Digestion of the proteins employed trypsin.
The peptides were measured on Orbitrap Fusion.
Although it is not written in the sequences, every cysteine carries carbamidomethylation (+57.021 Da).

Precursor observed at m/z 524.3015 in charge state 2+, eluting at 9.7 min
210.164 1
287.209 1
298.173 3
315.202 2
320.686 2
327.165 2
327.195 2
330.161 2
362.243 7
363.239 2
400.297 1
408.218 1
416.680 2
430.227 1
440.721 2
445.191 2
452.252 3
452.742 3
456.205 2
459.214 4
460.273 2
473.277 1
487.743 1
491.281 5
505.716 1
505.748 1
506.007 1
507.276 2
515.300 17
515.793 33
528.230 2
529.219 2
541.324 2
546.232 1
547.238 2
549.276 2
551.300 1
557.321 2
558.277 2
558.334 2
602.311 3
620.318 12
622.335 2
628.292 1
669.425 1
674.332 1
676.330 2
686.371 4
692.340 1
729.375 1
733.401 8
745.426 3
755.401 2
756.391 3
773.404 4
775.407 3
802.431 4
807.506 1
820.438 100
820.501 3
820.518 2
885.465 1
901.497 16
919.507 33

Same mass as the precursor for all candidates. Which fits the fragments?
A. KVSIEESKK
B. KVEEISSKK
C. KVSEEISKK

A = KVSIEESKK. The number of matched b and y ions is 11 for A, 6 for B and 8 for C.

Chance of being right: 0.90
Interpreted peaks:
ion	m/z
a3	287.209
b3-NH3	298.173
b3	315.202
y3	362.243
y4-H2O	473.277
y4	491.281
parent-H2O++	515.300
parent-NH3++	515.793
b5	557.321
y5-H2O	602.311
y5	620.318
b6	686.371
y6	733.401
b7-H2O	755.401
b7	773.404
y7-H2O	802.431
y7	820.438
b8	901.497
y8	919.507